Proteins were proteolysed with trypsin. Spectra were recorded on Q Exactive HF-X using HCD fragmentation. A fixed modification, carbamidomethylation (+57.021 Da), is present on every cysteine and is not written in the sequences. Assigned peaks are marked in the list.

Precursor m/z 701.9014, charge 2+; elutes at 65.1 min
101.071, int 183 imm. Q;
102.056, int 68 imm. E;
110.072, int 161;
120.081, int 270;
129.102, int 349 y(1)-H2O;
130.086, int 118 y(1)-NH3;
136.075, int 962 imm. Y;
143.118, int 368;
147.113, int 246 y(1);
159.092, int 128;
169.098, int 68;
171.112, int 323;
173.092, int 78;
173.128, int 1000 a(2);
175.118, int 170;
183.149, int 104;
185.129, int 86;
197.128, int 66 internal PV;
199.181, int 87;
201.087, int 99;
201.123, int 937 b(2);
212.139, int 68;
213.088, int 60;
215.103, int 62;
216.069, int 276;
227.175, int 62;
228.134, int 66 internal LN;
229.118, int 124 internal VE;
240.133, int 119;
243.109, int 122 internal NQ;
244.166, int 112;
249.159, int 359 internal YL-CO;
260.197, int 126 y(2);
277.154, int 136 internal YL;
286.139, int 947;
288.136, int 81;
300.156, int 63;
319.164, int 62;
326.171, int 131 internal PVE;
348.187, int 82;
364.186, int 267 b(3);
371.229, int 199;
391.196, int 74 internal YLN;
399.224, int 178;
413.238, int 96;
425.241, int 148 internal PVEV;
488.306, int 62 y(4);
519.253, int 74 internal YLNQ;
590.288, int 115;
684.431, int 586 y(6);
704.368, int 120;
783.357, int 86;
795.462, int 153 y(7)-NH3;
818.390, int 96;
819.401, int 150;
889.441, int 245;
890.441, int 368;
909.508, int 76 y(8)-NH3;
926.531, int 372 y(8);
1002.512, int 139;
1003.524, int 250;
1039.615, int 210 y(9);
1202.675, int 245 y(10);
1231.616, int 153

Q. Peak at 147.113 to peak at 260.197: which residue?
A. The spacing comes out at 113.084. That corresponds to leucine or isoleucine (L/I), residue mass 113.084.

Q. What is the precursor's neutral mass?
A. Take the m/z, subtract 1.00728, multiply what remains by 2, and you get 1401.788 Da.

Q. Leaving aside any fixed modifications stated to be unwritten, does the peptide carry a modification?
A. Negative.

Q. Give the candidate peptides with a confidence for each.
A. TVYLNQPVEVLK - confident

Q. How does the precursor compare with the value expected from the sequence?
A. Calculated m/z 701.9007 implies an error of +1.1 ppm.